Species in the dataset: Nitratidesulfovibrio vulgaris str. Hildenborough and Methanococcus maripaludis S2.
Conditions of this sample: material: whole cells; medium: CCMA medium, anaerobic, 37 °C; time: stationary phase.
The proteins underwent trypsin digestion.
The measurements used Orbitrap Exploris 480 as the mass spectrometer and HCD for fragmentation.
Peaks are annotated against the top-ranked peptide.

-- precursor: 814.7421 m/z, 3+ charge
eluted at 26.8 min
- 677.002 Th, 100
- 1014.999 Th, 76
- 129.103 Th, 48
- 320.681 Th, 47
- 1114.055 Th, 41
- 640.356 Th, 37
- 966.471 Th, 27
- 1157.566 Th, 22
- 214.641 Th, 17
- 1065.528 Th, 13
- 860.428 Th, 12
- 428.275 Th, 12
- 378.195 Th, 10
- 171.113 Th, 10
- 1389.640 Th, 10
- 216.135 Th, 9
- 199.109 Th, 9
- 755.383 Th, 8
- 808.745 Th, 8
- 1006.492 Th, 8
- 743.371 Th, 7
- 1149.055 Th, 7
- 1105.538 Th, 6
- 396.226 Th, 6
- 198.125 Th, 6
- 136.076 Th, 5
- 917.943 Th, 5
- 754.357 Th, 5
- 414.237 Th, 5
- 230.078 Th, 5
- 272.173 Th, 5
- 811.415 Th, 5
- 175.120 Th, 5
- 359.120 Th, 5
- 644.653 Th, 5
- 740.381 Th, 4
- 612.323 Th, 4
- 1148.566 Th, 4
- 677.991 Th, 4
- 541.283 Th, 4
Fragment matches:
175.120 y1 +R
272.173 y2 +P
428.275 y3 +R
214.641 y3 2+
640.356 y5 +PD
320.681 y5 2+
755.383 y6 +D
378.195 y6 2+
754.357 y12 2+
860.428 y14 2+ +LV
917.943 y15 2+ +D
966.471 y16 2+ +P
1014.999 y17 2+ +P
1065.528 y18 2+ +T
1114.055 y19 2+ +P
1157.566 y20 2+ +S
216.135 b2 +KS
414.237 b4 +PT
1006.492 y17-NH3 2+
1105.538 y19-NH3 2+
1148.566 y20-H2O 2+
1149.055 y20-NH3 2+
198.125 b2-H2O
199.109 b2-NH3
396.226 b4-H2O
541.283 b10-NH3 2+
808.745 precursor-H2O 3+
136.076 imm Y
Best candidate: KSPTPPDLVYVNNFDDPDRPR (almost certain)
Modified residues: none; Formula: C108H164N30O35; Calculated monoisotopic mass: 2441.1975 Da; Mass error: +2.8 ppm; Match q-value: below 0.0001; Observed mass: 2441.204 Da